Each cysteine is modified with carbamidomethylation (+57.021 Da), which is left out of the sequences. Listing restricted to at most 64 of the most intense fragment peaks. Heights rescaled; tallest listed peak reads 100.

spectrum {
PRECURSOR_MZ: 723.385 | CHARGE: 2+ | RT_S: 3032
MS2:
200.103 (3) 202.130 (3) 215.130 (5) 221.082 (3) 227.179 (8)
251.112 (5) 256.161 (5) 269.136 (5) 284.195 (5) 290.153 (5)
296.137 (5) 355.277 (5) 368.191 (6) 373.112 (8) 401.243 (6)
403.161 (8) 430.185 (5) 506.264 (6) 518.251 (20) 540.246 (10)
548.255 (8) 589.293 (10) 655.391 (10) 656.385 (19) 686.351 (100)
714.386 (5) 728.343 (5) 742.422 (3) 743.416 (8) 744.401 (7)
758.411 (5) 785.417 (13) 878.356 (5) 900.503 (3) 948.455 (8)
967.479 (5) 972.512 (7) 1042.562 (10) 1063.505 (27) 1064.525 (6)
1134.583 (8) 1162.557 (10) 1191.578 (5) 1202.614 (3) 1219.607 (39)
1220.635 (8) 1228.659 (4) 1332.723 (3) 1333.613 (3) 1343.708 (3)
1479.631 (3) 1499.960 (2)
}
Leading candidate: LIGVDYVPAAQGDK
Confidence: 99%
Modified residues: none
Elemental formula: C65H104N16O21
Theoretical neutral mass: 1444.7562 Da
Bonds covered: 7 of 13
Species: Oncorhynchus mykiss
Measured neutral mass: 1444.755 Da
Assignments: 686.351: y7, 1219.607: y12, 1063.505: y10, 518.251: y5, 785.417: y8, 589.293: y6, 1162.557: y11, 227.179: b2, 368.191: int. PAAQ, 714.386: prec-H2O++, 284.195: b3, 430.185: y4-NH3, 742.422: b7-H2O, 200.103: int. AQ

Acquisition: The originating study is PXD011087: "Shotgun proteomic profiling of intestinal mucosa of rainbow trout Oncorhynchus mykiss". This sample is of Oncorhynchus mykiss origin. Conditions of this sample: material: posterior intestinal mucosa; treatment: Yersinia ruckeri biotype 2 (A7959-11) bath exposure; time: 3 days post exposure; extract: FASP tryptic digest. Digestion was done with trypsin. The measurements were made on TripleTOF 5600.